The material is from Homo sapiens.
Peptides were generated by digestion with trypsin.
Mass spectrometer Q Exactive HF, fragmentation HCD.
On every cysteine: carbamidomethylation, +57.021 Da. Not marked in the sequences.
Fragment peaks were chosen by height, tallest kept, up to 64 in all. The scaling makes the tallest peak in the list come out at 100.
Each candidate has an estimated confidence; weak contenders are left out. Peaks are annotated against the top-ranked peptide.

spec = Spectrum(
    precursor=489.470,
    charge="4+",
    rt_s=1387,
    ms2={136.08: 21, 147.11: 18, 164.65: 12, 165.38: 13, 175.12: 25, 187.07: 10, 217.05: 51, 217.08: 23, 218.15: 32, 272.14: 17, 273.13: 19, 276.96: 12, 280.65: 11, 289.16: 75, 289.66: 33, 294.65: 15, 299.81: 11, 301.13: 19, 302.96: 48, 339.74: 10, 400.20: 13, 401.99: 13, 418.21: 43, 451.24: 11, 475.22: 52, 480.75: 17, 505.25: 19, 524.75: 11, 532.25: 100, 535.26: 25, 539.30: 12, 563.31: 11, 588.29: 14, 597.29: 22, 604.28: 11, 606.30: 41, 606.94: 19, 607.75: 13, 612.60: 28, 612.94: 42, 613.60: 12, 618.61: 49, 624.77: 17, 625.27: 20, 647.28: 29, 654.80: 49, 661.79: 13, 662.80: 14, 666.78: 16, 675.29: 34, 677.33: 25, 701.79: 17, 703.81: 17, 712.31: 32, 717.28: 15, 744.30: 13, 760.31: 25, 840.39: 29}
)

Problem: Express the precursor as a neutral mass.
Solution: 1953.851 Da, i.e. (m/z − 1.00728) × 4.

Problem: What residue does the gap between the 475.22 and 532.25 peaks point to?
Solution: The observed gap, 57.03, agrees with the residue mass of glycine (G), 57.02.

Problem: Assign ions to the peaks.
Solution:
136.08 → Imm-Y
175.12 → y1
187.07 → int(GE)
272.14 → y2-NH3
289.16 → y2
294.65 → b6-H2O 2+
400.20 → y3-H2O
418.21 → y3
475.22 → y4
532.25 → y5
535.26 → b5
588.29 → b6-H2O
597.29 → b11 2+
606.30 → b6
618.61 → y17 3+
624.77 → y11 2+
625.27 → y11 2+ isotope
647.28 → y6
654.80 → b12 2+
666.78 → y12-NH3 2+
675.29 → y12 2+
712.31 → b13 2+
744.30 → y7-H2O

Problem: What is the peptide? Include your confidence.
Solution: TGRYGATDRSQDDGGENR - 0.99

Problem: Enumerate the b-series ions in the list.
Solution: b5, b6, b11, b12 and b13.